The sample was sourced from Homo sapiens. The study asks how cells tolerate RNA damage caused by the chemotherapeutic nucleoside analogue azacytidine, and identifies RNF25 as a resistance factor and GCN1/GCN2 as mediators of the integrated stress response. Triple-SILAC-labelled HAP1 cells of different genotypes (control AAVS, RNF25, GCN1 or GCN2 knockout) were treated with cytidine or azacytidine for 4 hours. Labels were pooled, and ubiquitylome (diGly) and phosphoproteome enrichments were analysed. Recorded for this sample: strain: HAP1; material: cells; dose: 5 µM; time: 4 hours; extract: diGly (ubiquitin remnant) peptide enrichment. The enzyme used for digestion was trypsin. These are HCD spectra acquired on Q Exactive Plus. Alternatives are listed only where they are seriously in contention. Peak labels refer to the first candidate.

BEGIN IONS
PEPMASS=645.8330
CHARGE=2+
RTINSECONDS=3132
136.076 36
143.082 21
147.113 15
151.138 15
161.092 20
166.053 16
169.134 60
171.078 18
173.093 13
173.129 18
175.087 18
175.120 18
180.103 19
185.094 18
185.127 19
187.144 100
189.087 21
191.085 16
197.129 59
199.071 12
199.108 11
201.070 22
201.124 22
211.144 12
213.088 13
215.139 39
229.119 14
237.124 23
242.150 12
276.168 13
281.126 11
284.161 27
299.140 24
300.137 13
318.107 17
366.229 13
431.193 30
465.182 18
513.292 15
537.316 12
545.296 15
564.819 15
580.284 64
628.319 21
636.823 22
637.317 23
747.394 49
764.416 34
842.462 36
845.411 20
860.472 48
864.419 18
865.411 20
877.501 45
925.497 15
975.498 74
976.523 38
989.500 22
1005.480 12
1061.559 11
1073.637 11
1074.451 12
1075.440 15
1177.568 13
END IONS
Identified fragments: 151.14 [y1]; 366.23 [y3]; 513.29 [y4]; 842.46 [y7]; 989.50 [y8]; 189.09 [b2]; 925.50 [y8-CH4SO]; 171.08 [b2-H2O]; 284.16 [b3-H2O]; 431.19 [b4-H2O]; 161.09 [a2]; 636.82 [parent-H2O 2+]; 637.32 [parent-NH3 2+]
Possible sequences:
1) STLM[Oxidation]DTLFNTK[Label:2H(4)] (very high)
Elemental formula: C55H87[2H]4N13O20S | Precursor mass error: +3.0 ppm | Explained intensity: 18% | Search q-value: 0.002 | Order taken from the database: S1-T2, D5-L7, N9-T10